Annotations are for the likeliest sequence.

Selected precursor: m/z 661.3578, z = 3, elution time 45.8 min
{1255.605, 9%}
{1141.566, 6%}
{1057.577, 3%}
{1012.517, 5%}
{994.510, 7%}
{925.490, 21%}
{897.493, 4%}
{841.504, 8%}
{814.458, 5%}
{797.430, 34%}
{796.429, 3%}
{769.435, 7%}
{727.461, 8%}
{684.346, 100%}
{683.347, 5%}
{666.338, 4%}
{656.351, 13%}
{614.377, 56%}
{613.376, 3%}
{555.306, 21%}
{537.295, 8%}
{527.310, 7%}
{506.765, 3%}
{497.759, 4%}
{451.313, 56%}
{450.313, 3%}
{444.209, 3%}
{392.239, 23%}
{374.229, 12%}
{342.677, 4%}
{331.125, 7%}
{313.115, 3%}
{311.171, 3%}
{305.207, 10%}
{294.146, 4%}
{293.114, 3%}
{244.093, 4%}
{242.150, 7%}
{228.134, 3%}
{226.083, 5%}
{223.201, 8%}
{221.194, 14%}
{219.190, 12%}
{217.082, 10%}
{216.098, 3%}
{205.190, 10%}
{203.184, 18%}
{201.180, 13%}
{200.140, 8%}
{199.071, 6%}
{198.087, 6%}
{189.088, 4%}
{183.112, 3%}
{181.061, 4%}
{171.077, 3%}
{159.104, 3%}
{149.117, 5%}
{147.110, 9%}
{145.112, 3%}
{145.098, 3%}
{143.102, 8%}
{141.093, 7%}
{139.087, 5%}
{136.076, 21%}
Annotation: y1 (451.313) | y2 (614.377) | y3 (727.461) | y4 (841.504) | y6 (1057.577) | b1 (392.239) | b2 (555.306) | b3 (684.346) | b4 (797.430) | b5 (925.490) | b6 (1012.517) | b7 (1141.566) | b8 (1255.605) | b2-H2O (537.295) | b3-H2O (666.338) | b6-H2O (994.510) | a2 (527.310) | a3 (656.351) | a4 (769.435) | a5 (897.493) | int SE-CO (189.088) | int QS-H2O (198.087) | int SE-H2O (199.071) | int NL-CO (200.140) | int QS (216.098) | int SE (217.082) | int EN-H2O (226.083) | int NL (228.134) | int LQ (242.150) | int EN (244.093) | int YE (293.114) | int SEN-H2O (313.115) | int SEN (331.125) | int SENL (444.209) | imm. Y (136.076)
Proposed peptides:
* [+304.2054]-SYELQSENLYK[+304.2054] | 99%
Formula: C75[13C]14H140N20[15N]2O28 | Calculated monoisotopic mass: 1981.0618 Da | Mass error: -5.1 ppm | Explained intensity: 73% | Cleavages seen: 10 of 10 | Neutral mass: 1981.052 Da | Order not fixed by the main ion series: none

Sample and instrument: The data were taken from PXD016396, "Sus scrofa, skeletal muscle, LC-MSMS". Organism(s): Sus scrofa domesticus. Sample conditions: run type: fraction series; strain: Duroc x Landrace x Large White crossbred; material: longissimus dorsi skeletal muscle; multiplexed diets: control (1.31% lysine), lysine deficiency (0.83% lysine), lysine rescue, pooled reference; fraction: 10. The sample was digested using trypsin. How were the spectra acquired? On Orbitrap Fusion, using HCD.